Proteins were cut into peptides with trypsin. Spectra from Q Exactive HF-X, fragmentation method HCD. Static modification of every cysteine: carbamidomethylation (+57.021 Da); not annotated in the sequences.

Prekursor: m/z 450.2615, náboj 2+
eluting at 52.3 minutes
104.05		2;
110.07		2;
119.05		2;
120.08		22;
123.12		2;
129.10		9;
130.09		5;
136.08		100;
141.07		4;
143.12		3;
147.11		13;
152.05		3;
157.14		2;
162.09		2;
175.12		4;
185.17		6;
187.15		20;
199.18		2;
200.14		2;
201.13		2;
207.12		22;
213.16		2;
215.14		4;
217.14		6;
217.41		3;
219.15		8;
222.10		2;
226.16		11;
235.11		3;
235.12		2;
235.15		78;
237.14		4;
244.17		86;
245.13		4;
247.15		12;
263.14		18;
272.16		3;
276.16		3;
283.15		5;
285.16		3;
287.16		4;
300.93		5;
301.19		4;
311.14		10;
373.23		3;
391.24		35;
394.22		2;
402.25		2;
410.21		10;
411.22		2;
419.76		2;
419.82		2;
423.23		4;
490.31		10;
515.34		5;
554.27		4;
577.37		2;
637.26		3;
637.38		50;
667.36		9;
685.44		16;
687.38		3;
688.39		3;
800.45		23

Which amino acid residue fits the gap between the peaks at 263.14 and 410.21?
Between the peaks lies a gap of 147.07, matching phenylalanine (F), for which the residue mass is 147.07.

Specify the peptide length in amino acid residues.
Residues: 7.

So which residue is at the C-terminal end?
K, that is, lysine.

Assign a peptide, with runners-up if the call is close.
VYFVFPK
P(correct): 99%

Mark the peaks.
147.11 y1; 244.17 y2; 391.24 y3; 490.31 y4; 637.38 y5; 800.45 y6; 263.14 b2; 410.21 b3; 129.10 y1-H2O; 130.09 y1-NH3; 226.16 y2-H2O; 373.23 y3-H2O; 245.13 b2-H2O; 235.15 a2; 219.15 int. FV-CO; 247.15 int. FV; 283.15 int. YF-CO; 311.14 int. YF; 394.22 int. FVF; 120.08 F immonium; 136.08 Y immonium